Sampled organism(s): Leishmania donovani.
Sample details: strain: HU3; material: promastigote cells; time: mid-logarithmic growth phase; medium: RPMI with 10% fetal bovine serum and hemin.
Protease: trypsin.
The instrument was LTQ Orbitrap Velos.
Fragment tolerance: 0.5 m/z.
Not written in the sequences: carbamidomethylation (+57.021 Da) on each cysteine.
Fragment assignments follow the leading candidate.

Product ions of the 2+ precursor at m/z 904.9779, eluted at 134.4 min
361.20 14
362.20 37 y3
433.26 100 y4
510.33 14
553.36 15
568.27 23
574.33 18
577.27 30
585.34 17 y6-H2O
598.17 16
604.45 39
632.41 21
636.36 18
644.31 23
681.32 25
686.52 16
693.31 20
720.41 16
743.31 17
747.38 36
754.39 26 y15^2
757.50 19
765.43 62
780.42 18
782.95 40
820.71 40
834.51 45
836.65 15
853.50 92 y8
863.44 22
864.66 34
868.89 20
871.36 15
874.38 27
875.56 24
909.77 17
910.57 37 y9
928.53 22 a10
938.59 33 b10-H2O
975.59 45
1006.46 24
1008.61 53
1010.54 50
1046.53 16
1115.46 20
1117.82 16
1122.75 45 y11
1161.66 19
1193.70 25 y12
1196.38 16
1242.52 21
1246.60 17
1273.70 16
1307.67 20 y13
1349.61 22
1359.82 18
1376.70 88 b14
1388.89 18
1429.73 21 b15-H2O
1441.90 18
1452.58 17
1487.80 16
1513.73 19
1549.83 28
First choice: TSIAENALVGSYAVATNK
Match probability: 90%
Not ruled out: nothing close
Elemental formula: C78H129N21O28 | Theoretical neutral mass: 1807.9316 Da | Precursor error: +5.3 ppm | From protein: Eukaryotic translation initiation factor 6 (EIF6, A0A3Q8IVS9) | Position in protein: 140-157